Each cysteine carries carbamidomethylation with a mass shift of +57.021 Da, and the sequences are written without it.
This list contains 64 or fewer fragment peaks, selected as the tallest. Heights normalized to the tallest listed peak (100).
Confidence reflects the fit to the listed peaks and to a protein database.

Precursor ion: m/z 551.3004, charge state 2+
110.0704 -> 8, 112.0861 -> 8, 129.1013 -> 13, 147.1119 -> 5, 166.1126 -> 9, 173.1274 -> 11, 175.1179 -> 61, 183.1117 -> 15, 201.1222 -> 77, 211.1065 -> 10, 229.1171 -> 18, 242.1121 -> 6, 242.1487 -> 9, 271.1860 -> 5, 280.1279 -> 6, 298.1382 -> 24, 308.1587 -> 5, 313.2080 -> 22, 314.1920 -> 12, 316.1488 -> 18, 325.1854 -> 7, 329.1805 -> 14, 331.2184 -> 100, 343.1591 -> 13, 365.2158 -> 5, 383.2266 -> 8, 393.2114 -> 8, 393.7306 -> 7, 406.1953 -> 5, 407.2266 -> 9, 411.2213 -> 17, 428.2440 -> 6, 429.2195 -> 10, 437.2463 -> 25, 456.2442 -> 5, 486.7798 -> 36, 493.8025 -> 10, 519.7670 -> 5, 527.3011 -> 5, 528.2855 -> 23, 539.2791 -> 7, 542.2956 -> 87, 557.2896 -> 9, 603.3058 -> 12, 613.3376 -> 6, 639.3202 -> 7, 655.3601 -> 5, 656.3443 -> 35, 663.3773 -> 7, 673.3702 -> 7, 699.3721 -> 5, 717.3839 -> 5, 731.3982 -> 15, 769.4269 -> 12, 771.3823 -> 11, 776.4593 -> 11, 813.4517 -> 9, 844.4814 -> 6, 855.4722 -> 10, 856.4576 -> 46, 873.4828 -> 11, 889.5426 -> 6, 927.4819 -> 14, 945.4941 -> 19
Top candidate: EVSLQVDRR - confident
Modified residues: none; Chemical formula: C45H80N16O16; Calculated mass: 1100.5938 Da; Mass error: -6.9 ppm; Share of listed intensity explained: 76%; Bond coverage: 7 of 8; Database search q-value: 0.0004; Protein's organism: Flavobacterium johnsoniae; Observed mass: 1100.586 Da; Order not fixed by the main ion series: V6-D7
Fragment annotation:
112.0861  imm(R-NH3)
175.1179  y1
201.1222  a2
211.1065  b2-H2O
229.1171  b2
242.1487  internal LQ
298.1382  b3-H2O
313.2080  y2-H2O
314.1920  y2-NH3
316.1488  b3
329.1805  internal SLQ
331.2184  y2
343.1591  internal QVD
393.7306  y6²⁺
411.2213  b4-H2O
428.2440  y7-H2O²⁺
429.2195  y3-NH3
437.2463  y7²⁺
456.2442  internal LQVD
486.7798  y8²⁺
527.3011  y4-H2O
528.2855  y4-NH3
539.2791  b5-H2O
542.2956  prec-H2O²⁺
557.2896  b5
655.3601  y5-H2O
656.3443  y5-NH3
673.3702  y5
769.4269  y6-NH3
771.3823  b7
855.4722  y7-H2O
856.4576  y7-NH3
873.4828  y7
927.4819  b8
Probable co-eluting peptide: NPLIQKPYK [z=2] - y1 147.1119, b3 325.1854, y3 407.2266, y5 663.3773, y6 776.4593, y7 889.5426

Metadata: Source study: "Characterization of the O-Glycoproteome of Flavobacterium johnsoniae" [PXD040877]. Sample origin: Flavobacterium johnsoniae UW101. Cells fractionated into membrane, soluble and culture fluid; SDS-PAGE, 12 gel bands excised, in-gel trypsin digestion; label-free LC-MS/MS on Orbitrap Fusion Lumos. Conditions of this sample: strain: UW101; material: soluble fraction; extract: SDS-PAGE gel bands, trypsin digest. Enzymatic digestion was performed using trypsin. The data come from Orbitrap Fusion Lumos.